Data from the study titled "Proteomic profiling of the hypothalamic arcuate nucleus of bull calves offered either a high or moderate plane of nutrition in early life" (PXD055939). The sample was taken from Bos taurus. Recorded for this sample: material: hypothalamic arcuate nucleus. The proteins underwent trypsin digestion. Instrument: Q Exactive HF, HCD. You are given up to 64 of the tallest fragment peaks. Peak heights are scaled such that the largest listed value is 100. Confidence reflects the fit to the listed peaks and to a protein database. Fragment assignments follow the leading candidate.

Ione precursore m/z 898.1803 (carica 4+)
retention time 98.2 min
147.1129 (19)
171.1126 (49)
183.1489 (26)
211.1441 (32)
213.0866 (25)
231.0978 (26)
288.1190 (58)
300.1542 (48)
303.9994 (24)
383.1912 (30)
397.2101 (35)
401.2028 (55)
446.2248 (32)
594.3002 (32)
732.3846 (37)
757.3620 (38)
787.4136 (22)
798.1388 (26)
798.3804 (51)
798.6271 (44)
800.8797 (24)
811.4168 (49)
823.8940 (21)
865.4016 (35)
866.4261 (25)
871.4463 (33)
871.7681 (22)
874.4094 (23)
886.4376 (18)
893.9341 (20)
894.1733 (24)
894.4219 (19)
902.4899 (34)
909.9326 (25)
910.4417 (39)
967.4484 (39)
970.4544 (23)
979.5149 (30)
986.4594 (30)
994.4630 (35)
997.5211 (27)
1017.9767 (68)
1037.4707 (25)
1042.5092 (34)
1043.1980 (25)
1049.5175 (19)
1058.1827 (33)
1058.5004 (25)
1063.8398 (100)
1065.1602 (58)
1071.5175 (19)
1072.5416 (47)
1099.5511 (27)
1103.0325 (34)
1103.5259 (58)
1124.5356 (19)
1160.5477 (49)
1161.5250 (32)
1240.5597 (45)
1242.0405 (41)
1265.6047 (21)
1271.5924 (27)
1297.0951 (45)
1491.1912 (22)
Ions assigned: y1 147.1129; b2 171.1126; int. PL-CO 183.1489; int. PL 211.1441; int. ET-H2O 213.0866; int. ET 231.0978; int. GET 288.1190; b3 300.1542; b4-H2O 383.1912; int. PLAD 397.2101; b4 401.2028; y7 732.3846; y14^2+ 800.8797; y15-H2O^2+ 865.4016; b9-H2O 866.4261; y15^2+ 874.4094; parent-NH3^4+ 893.9341; y9 902.4899; y16^2+ 909.9326; y16^2+ isotope 910.4417; y17^2+ 967.4484; b10-H2O 979.5149; b10 997.5211; y18^2+ 1017.9767; y10 1049.5175; y29^3+ 1063.8398; y20^2+ 1103.0325; y20^2+ isotope 1103.5259; y21^2+ 1160.5477; y22^2+ 1240.5597; y23^2+ 1297.0951
Top candidate: IGETPLADSILC[Carbamidomethyl]DGLTDAFHNYHM[Oxidation]GITAENVAK
P(correct): 99%
PTMs: carbamidomethylation on C12 and oxidation on M24
Monoisotopic mass: 3588.6865 Da
Mass error: +1.6 ppm
Share of listed intensity explained: 54%
Cleavages seen: 16 of 32
Protein's organism: Bos taurus
Measured neutral mass: 3588.692 Da
Order not fixed by the main ion series: I1-G2, P5-I10, G14-L15, H20-H23, G25-I26, T27-A32
Looks chimeric with: HVPVVYVDYPGPASLTQIYGTFNR (3+, m/z 898.46): y5 594.3002; y6 757.3620; b9 1072.5416; y9 1099.5511